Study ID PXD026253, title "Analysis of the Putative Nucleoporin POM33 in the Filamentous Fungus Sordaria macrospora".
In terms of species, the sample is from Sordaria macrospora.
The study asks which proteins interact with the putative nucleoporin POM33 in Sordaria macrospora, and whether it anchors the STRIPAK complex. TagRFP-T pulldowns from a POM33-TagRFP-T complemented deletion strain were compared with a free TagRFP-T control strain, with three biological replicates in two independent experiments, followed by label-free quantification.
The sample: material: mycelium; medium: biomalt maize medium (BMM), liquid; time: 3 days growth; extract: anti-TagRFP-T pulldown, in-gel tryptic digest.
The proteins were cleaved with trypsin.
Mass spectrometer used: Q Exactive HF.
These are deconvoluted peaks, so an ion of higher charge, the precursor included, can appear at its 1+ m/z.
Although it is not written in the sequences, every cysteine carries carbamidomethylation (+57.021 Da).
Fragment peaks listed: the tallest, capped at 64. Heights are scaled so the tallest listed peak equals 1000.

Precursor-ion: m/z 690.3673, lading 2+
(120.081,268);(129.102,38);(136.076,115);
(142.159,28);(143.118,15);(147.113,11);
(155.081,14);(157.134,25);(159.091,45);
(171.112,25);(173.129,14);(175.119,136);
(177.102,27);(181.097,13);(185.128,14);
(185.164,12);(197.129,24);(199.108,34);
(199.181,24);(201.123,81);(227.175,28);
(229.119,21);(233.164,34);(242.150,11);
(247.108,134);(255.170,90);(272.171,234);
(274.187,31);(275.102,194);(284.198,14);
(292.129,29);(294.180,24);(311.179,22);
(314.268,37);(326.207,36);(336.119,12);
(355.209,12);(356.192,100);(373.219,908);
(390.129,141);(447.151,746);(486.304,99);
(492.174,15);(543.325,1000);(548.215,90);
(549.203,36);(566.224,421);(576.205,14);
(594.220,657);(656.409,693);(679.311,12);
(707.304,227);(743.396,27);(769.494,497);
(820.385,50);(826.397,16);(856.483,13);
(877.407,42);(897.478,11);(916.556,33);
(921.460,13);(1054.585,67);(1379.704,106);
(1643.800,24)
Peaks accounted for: 175.119 (y1) | 373.219 (y3) | 486.304 (y4) | 543.325 (y5) | 656.409 (y6) | 769.494 (y7) | 916.556 (y8) | 292.129 (b2) | 355.209 (y3-H2O) | 356.192 (y3-NH3) | 275.102 (b2-NH3) | 390.129 (b3-NH3) | 447.151 (b4-NH3) | 594.220 (b5-NH3) | 707.304 (b6-NH3) | 820.385 (b7-NH3) | 877.407 (b8-NH3) | 143.118 (int(LG-CO)) | 171.112 (int(LG)) | 181.097 (int(PT-H2O)) | 199.108 (int(PT)) | 199.181 (int(LL-CO)) | 227.175 (int(LL)) | 284.198 (int(LLG)) | 336.119 (int(YDG)) | 120.081 (imm(F)) | 136.076 (imm(Y))
Peptide call: QYDGFLLGIPTR
Reliability: 99%
Modified residues: none
Elemental formula: C64H98N16O18
Calculated mass: 1378.7245 Da
Explained intensity: 77%
Cleavages seen: 8 of 11
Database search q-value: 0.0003
Protein's organism: Sordaria macrospora